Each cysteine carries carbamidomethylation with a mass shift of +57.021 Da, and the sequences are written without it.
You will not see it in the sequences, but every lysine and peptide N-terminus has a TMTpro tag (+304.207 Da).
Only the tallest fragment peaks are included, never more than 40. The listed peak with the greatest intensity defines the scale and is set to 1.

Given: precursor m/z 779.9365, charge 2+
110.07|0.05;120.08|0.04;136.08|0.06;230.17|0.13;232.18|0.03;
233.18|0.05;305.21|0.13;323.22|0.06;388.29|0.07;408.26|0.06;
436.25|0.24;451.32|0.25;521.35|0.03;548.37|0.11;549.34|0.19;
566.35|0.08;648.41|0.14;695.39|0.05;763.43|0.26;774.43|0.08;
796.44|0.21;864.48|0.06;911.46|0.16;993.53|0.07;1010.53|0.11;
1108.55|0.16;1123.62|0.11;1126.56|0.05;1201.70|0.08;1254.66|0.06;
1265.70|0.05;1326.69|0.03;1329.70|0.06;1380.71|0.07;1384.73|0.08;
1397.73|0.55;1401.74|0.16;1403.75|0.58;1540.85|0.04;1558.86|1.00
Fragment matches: tag ion 305.21, a1 408.26, b1 436.25, y1 451.32, a2 521.35, b2 549.34, y2 566.35, b3 648.41, y3 695.39, b4 763.43, y4 796.44, b5 864.48, y5 911.46, b6 993.53, y6 1010.53, b7 1108.55, y7 1123.62, parent 1558.86
Ranking: {"MLVDTEDK": "99%"}
Chemical formula: C55[13C]14H117N11[15N]4O22S | Precursor mass error: +1.0 ppm | Share of listed intensity explained: 57% | Bond coverage: 7 of 7 | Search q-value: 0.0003

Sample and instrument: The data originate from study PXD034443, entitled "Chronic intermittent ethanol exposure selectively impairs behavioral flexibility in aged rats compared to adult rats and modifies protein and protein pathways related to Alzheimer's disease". The analysed material came from Rattus norvegicus. Recorded for this sample: material: hippocampus; time: young adult (8 weeks old at start); tmt mix: ethanol gavage and water gavage rats; fraction: 24. The peptides come from proteins digested with trypsin. Tandem mass spectra were obtained on Q Exactive HF.